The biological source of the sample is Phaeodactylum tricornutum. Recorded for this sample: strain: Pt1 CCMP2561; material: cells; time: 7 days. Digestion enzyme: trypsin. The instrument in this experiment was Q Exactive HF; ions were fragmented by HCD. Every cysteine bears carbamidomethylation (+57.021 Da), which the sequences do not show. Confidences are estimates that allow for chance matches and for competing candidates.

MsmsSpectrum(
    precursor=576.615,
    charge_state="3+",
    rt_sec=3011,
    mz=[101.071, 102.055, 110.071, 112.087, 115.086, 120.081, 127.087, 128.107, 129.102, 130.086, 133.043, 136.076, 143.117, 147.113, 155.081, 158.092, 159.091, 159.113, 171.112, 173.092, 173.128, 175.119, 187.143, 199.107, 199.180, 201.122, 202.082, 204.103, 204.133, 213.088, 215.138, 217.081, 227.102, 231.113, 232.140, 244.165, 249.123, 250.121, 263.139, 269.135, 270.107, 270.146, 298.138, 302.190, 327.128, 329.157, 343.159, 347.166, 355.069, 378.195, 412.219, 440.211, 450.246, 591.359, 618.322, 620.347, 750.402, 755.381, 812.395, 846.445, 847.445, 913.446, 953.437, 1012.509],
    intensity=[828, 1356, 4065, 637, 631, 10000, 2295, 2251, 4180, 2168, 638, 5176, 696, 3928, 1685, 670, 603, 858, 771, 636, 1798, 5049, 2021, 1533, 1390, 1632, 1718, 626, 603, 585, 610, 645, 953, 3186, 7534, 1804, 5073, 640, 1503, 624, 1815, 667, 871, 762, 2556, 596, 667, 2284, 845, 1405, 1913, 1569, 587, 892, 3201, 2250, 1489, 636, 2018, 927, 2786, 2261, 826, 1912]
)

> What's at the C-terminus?
R, arginine.

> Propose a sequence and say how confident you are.
  EFPGDGIVTGHGTIN[+0.9840]GR	99%

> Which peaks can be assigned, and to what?
| m/z | ion |
|---|---|
| 175.119 | y1 |
| 232.140 | y2 |
| 347.166 | y3 |
| 618.322 | y6 |
| 755.381 | y7 |
| 378.195 | y7(2+) |
| 812.395 | y8 |
| 913.446 | y9 |
| 1012.509 | y10 |
| 158.092 | y1-NH3 |
| 329.157 | y3-H2O |
| 102.055 | a1 |
| 249.123 | a2 |
| 270.107 | internal PGD |
| 327.128 | internal PGDG |
| 343.159 | internal GDGI |
| 440.211 | internal PGDGI |
| 110.071 | H immonium |
| 112.087 | R-NH3 immonium |
| 120.081 | F immonium |